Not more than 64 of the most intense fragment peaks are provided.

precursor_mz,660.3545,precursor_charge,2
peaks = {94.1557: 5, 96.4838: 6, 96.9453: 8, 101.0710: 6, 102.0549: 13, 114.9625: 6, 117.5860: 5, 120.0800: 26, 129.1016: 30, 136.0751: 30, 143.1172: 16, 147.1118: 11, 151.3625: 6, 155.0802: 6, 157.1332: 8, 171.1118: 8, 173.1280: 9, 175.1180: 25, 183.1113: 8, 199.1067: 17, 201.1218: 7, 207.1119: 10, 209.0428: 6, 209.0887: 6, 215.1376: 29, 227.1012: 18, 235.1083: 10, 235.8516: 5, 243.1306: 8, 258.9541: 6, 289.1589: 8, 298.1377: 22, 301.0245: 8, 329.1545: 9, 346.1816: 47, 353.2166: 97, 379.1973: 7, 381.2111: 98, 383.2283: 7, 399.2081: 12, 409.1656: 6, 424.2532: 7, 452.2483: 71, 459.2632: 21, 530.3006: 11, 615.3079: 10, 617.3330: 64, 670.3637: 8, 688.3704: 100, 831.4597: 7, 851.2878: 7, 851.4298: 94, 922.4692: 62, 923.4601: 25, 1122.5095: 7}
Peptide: QVGLAYASAIGGGR (99%)
PTMs: none
Cleavages seen: 9 of 13
Protein: Ketol-acid reductoisomerase (NADP(+)) (ilvC, A0A0K2G8M2)
Protein's organism: Nitrospira moscoviensis
Measured neutral mass: 1318.694 Da
Peaks accounted for:
- a1, 101.0710
- immonium Y, 136.0751
- internal GL-CO, 143.1172
- internal GL, 171.1118
- y1, 175.1180
- internal AY-CO, 207.1119
- internal AY, 235.1083
- y3, 289.1589
- y4-NH3, 329.1545
- y4, 346.1816
- b4-NH3, 381.2111
- b5-NH3, 452.2483
- y5, 459.2632
- y6, 530.3006
- b6-NH3, 615.3079
- y7, 617.3330
- y8-H2O, 670.3637
- y8, 688.3704
- y9, 851.4298
- y10, 922.4692

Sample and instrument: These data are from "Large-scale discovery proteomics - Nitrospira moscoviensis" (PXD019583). The sample was prepared from Nitrospira moscoviensis. The sample: run type: fraction series; strain: M-1; genome: NZ_CP011801.1; material: cells; medium: NOB mineral salts medium with nitrite; setting: membrane bioreactor, steady state; extract: soluble protein fraction, high pH reversed-phase fractionated; fraction: high pH fraction 4. Protein digestion was performed with trypsin. Instrument | Q Exactive.